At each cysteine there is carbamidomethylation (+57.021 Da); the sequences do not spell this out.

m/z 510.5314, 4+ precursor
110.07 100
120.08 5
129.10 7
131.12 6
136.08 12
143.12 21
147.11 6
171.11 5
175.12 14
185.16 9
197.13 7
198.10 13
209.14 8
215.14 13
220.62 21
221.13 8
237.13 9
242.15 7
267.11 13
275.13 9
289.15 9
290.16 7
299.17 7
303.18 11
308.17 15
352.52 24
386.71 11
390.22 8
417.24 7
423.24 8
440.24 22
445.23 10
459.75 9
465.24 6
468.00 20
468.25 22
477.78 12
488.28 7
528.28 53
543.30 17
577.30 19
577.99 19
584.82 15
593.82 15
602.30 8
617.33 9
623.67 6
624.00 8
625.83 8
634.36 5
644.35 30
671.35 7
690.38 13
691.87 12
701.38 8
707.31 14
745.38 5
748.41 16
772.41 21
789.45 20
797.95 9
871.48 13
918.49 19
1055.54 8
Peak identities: 175.12 is y1 +R | 303.18 is y2 +Q | 440.24 is y3 +H | 220.62 is y3++ | 577.30 is y4 +H | 289.15 is y4++ | 690.38 is y5 +L | 789.45 is y6 +V | 918.49 is y7 +E | 459.75 is y7++ | 1055.54 is y8 +H | 528.28 is y8++ | 352.52 is y8+++ | 584.82 is y9++ +I | 390.22 is y9+++ | 634.36 is y10++ +V | 423.24 is y10+++ | 691.87 is y11++ +D | 748.41 is y12++ +L | 797.95 is y13++ +V | 577.99 is y14+++ +H | 623.67 is y15+++ +H | 468.00 is y15++++ | 171.11 is b2 +AV | 308.17 is b3 +H | 445.23 is b4 +H | 772.41 is b7 +VLD | 386.71 is b7++ | 871.48 is b8 +V | 625.83 is b11++ +IHE | 290.16 is b3-H2O | 143.12 is a2 | 209.14 is int(VH-CO) | 237.13 is int(VH) | 267.11 is int(HE) | 275.13 is int(HH) | 465.24 is int(HVLD) | 110.07 is immonium H | 468.25 is y15++++ isotope | 624.00 is y15+++ isotope
Assignment: AVHHVLDVIHEVLHHQR
Certainty: 99%
Modified residues: none
Formula: C91H143N31O23
Monoisotopic mass: 2038.0973 Da
Precursor mass error: -0.4 ppm
Share of listed intensity explained: 73%
Backbone bonds with an ion: 15 of 16
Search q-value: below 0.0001
Precursor neutral mass: 2038.096 Da
Stretches of unproven order: A1-V2

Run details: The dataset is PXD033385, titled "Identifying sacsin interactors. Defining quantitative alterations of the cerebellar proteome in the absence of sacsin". Organisms in this study: Homo sapiens and Mus musculus. Recorded for this sample: strain: C57BL/6; material: cerebellum; genotype: Sacs knockout; extract: whole tissue lysate (8 M urea); method: Orbitrap Exploris 480. Enzyme used for proteolysis: trypsin. Fragmentation method: HCD.